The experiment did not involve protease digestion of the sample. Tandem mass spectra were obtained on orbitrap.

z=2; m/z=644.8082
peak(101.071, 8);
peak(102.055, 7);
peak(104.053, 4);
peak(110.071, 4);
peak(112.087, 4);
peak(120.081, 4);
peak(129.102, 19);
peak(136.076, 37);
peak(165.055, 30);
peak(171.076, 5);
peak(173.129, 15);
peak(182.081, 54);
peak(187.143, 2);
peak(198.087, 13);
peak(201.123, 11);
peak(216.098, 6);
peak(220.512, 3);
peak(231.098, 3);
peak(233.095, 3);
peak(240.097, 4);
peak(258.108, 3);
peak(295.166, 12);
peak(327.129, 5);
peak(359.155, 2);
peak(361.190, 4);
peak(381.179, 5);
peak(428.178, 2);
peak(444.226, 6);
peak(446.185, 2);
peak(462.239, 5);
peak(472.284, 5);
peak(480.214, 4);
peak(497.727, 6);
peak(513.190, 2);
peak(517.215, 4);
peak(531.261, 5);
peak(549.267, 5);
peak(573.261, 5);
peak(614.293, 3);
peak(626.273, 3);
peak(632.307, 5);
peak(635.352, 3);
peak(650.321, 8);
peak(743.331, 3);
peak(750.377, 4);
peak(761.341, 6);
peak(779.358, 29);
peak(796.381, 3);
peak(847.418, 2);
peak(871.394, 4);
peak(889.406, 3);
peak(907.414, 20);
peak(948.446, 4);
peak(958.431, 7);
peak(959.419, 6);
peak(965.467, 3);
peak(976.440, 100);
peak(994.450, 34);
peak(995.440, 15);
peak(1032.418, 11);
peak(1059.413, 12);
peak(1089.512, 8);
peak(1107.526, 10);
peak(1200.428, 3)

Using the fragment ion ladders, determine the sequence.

Taking the precursor at m/z 644.8082 with its charge of 2+, we get a neutral mass of 1287.602 Da.

b fragments, read from the N-terminus, starting with one proton (1.007):
b? 361.190: +360.183 = a gap that this step does not resolve
b? 462.239: +101.049 = T
b? 549.267: +87.028 = S
b? 650.321: +101.054 = T
b? 779.358: +129.037 = E
b? 907.414: +128.056 = Q
b? 994.450: +87.036 = S
b? 1107.526: +113.076 = L/I
Interval from the last b ion to the full peptide (MH+ less H2O): 163.07 = Y

From these steps alone: [360.183 Da]TSTEQSLY. Read L as L or I.

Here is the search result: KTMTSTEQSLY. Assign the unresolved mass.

360.183: KTM, 360.183 by calculation
Calculated mass 1287.602 Da; observed 1287.602 Da.

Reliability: very strong
Annotation:
- imm. Q, 101.07
- imm. E, 102.06
- imm. M, 104.05
- imm. Y, 136.08
- int. SL-CO, 173.13
- y_1, 182.08
- int. QS-H2O, 198.09
- int. SL, 201.12
- int. QS, 216.10
- int. TE, 231.10
- int. TM, 233.10
- int. EQ-H2O, 240.10
- int. EQ, 258.11
- y_2, 295.17
- int. TEQ, 359.16
- b_3, 361.19
- b_7-H2O++, 381.18
- b_4-H2O, 444.23
- int. STEQ, 446.19
- b_4, 462.24
- b_9++, 497.73
- b_5-H2O, 531.26
- b_5, 549.27
- b_6-H2O, 632.31
- b_6, 650.32
- b_7-H2O, 761.34
- b_7, 779.36
- b_8-H2O, 889.41
- b_8, 907.41
- b_9-H2O, 976.44
- b_9, 994.45
- b_10-H2O, 1089.51
- b_10, 1107.53